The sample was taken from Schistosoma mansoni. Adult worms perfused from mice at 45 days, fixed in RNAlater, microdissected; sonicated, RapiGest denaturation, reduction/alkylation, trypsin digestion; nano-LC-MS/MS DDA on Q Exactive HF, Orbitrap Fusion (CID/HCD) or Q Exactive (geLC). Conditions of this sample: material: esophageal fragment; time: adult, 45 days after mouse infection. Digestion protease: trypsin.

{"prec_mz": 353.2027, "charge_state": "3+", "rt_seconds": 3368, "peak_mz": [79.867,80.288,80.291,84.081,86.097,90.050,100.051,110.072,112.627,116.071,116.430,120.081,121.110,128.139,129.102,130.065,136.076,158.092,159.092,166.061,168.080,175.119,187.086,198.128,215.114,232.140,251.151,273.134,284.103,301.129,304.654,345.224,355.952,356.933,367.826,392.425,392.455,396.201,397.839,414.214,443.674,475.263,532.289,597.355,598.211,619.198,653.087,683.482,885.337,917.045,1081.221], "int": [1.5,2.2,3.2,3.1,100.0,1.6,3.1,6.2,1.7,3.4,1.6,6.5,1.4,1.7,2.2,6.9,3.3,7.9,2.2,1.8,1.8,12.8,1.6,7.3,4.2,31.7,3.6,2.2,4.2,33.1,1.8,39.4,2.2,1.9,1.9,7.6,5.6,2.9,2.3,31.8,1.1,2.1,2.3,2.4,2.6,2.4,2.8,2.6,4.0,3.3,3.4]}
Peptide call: YHLWLIGR (prob. 99%)
Calculated mass: 1056.5869 Da; Precursor mass error: -0.6 ppm; Share of listed intensity explained: 72%; Bond coverage: 5 of 7; Protein: Homeobox protein six-related (A0A3Q0KVJ6); Residues: 621-628; Protein's organism: Schistosoma mansoni
Fragment assignments: L/I immonium (86.10), y3 (345.22), b2 (301.13), b3 (414.21), y2 (232.14), y1 (175.12), y1-NH3 (158.09), H immonium (110.07), y2-NH3 (215.11), int(HL) (251.15), Y immonium (136.08), b3-H2O (396.20), W immonium (159.09), a2 (273.13)